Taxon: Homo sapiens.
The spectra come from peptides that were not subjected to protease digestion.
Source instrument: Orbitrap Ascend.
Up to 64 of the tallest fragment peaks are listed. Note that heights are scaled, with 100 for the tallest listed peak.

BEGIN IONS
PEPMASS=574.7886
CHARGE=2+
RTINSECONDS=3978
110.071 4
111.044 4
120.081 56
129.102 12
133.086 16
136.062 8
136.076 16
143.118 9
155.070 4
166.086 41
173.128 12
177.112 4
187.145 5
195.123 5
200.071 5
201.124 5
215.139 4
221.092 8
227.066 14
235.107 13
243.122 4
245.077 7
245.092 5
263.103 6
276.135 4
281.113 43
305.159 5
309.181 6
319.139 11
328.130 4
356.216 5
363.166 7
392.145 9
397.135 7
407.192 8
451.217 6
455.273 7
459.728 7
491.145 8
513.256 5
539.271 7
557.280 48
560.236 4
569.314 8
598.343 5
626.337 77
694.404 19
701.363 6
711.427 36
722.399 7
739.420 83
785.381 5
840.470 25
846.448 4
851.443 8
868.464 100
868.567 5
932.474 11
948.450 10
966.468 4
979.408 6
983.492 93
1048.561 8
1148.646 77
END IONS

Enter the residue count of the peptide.
It contains 10 residues.

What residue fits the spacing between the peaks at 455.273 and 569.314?
For a gap of 114.041, the match is asparagine (N), with residue mass 114.043.

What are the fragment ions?
166.086 y1 +F, 281.113 y2 +D, 455.273 b4, 569.314 b5 +N, 626.337 b6 +G, 739.420 b7 +I, 868.464 b8 +E, 983.492 b9 +D, 263.103 y2-H2O, 392.145 y3-H2O, 305.159 b6-NH3++, 722.399 b7-NH3, 851.443 b8-NH3, 966.468 b9-NH3, 598.343 a6, 711.427 a7, 840.470 a8, 227.066 internal ED-H2O, 245.077 internal ED, 120.081 F immonium

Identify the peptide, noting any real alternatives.
RLGQNGIEDF
ID confidence: high
Not ruled out: -

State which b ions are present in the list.
b4, b5, b6, b7, b8 and b9.

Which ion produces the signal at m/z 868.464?
The ion at m/z 868.464 is b8, corresponding to the first 8 residues (RLGQNGIE), charge 1+.

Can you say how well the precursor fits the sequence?
The m/z calculates to 574.7884, so the error is +0.4 ppm.